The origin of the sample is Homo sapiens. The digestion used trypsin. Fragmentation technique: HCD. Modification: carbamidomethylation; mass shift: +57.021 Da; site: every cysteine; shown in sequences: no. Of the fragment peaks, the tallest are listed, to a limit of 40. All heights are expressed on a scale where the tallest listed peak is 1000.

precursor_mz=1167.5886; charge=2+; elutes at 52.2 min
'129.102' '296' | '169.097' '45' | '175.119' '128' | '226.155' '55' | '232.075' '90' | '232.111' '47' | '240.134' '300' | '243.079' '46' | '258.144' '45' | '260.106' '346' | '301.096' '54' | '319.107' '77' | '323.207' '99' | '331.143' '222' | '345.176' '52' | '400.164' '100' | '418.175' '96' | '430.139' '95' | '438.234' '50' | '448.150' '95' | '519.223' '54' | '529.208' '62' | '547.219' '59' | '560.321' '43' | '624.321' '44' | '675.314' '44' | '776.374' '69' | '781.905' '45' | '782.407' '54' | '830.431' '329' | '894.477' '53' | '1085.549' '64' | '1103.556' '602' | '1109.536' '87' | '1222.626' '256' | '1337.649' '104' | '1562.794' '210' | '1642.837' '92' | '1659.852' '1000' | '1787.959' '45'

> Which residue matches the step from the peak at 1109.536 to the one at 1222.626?
The residue mass of leucine or isoleucine (L/I) is 113.084, which matches the gap of 113.090.

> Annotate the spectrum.
175.119 y1 +R, 776.374 y5, 1109.536 y8 +GYI, 1222.626 y9 +L, 1337.649 y10 +D, 1562.794 y12 +PK, 781.905 y12(2+), 1659.852 y13 +P, 830.431 y13(2+), 1787.959 y14 +K, 894.477 y14(2+), 260.106 b2 +VC, 331.143 b3 +A, 418.175 b4 +S, 547.219 b5 +E, 675.314 b6 +K, 1642.837 y13-NH3, 400.164 b4-H2O, 529.208 b5-H2O, 232.111 a2, 519.223 a5, 226.155 int KP, 232.075 int CA, 240.134 int EK-H2O, 258.144 int EK, 301.096 int CAS-H2O, 319.107 int CAS, 323.207 int KPP, 345.176 int SEK, 438.234 int PPKD, 448.150 int CASE, 782.407 y12(2+)+i

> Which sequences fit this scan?
1) VCASEKPPKDLGYIYFYQR [confident, 99%]

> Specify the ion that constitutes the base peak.
m/z 1659.852 is due to y13, that is, the last 13 residues (PPKDLGYIYFYQR), charge 1+.

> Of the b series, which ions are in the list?
b2, b3, b4, b5 and b6.

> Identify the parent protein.
Ubiquitin carboxyl-terminal hydrolase 5 (USP5, P45974), residues 837 to 855.

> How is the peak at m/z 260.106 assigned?
That peak, m/z 260.106, is b2: the first 2 residues (VC), charge 1+.